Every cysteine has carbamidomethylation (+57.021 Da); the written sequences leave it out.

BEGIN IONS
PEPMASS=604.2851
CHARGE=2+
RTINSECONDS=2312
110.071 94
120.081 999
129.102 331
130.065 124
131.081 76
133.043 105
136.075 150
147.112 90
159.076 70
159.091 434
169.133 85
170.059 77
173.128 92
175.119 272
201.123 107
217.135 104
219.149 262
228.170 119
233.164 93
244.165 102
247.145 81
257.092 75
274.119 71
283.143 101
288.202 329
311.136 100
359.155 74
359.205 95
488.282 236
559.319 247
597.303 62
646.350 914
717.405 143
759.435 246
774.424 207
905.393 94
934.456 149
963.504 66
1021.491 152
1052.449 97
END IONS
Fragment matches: 120.081 immonium F, 133.043 immonium C(cam), 159.091 immonium W, 175.119 y1+, 274.119 b2+, 359.205 y6++, 717.405 y6+, 774.424 y7+, 934.456 y8+, 1021.491 y9+
Ranking:
* WSCGPANLFR (prob. 0.99)
Mods: only the fixed ones
Formula: C54H78N16O14S
Calculated monoisotopic mass: 1206.5604 Da
Error: -3.9 ppm
Matched intensity: 36%
Bond coverage: 5 of 9
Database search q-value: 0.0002
Order not shown by the fragments: P5-F9

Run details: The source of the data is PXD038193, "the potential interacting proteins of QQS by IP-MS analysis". The sample derives from Arabidopsis thaliana. Experimental condition: material: anthers; time: flower stage 12-15; genotype: QQS overexpression (35S:QQS-Flag); extract: anti-FLAG immunoprecipitation. Peptides were generated by digestion with trypsin. Fragmentation by HCD; spectra measured on LTQ.